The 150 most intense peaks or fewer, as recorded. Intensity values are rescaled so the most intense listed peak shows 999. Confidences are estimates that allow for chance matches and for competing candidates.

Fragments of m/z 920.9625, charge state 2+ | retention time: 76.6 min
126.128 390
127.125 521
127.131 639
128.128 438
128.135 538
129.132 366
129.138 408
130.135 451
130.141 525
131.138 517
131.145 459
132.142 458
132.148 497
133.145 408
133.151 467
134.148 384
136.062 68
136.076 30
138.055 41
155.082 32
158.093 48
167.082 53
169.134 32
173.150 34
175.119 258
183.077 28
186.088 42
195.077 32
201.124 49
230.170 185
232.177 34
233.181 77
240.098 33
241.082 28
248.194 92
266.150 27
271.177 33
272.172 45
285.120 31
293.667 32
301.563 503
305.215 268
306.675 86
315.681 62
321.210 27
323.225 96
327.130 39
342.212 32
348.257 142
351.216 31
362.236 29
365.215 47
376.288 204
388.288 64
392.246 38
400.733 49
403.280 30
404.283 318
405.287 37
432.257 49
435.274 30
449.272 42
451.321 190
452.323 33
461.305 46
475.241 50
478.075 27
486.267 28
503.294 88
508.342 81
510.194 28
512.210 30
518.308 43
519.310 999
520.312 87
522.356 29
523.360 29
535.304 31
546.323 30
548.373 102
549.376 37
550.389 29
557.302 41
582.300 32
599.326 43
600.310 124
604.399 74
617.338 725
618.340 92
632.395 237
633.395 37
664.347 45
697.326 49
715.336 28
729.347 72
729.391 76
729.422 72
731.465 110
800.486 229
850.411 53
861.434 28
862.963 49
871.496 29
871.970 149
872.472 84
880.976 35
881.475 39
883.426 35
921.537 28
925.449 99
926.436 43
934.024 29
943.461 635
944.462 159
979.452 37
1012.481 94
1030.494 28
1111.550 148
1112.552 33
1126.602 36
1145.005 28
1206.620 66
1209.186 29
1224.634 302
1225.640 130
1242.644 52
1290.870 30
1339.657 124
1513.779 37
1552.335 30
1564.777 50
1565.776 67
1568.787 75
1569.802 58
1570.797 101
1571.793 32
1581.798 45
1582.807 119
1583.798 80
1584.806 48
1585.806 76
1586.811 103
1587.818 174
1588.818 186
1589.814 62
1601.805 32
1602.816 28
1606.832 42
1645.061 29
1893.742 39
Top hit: [+304.2071]-VDIVS[+79.9663]PGGDNAGSLR
Confidence: almost certain
Molecular formula: C68[13C]7H127N20[15N]2O29P
Precursor mass error: +2.8 ppm
Share of listed intensity explained: 72%
Backbone bonds with an ion: 9 of 14
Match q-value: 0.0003
Protein: G protein-regulated inducer of neurite outgrowth 1 (Gprin1, Q3UNH4)
Residues: 178-192
Species: Mus musculus
Neutral mass: 1839.910 Da
Residues whose order the peaks leave open: P6-D9, G12-L14
Ions assigned:
175.12: y1
432.26: y4
503.29: y5
617.34: y6
943.46: y10
404.28: b1
519.31: b2
632.40: b3
731.47: b4
158.09: y1-NH3
271.18: y2-NH3
486.27: y5-NH3
599.33: y6-H2O
600.31: y6-NH3
715.34: y7-NH3
925.45: y10-H2O
926.44: y10-NH3
1012.48: y11-H3PO4
1111.55: y12-H3PO4
1224.63: y13-H3PO4
1339.66: y14-H3PO4
800.49: b5-H3PO4
1126.60: b9-H3PO4
376.29: a1
604.40: a3
871.97: p-H3PO4^2
155.08: int(PG)
186.09: int(NA)
201.12: int(SL)
327.13: int(PGGD)
512.21: int(PGGDNA)
305.22: tag ion
126.13: reporter ion
127.13: reporter ion
127.13: reporter ion
128.13: reporter ion
128.14: reporter ion
129.13: reporter ion
129.14: reporter ion
130.14: reporter ion
130.14: reporter ion
131.14: reporter ion
131.15: reporter ion
132.14: reporter ion
132.15: reporter ion
133.15: reporter ion
133.15: reporter ion
134.15: reporter ion
405.29: b1 13C
520.31: b2 13C
618.34: y6 13C
633.40: b3 13C
872.47: p-H3PO4^2 13C
944.46: y10 13C
1112.55: y12-H3PO4 13C
1225.64: y13-H3PO4 13C

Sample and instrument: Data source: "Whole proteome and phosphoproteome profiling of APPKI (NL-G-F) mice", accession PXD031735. organism=Mus musculus. Sample details: material: brain. For digestion, trypsin was used. Acquisition: HCD on Q Exactive HF.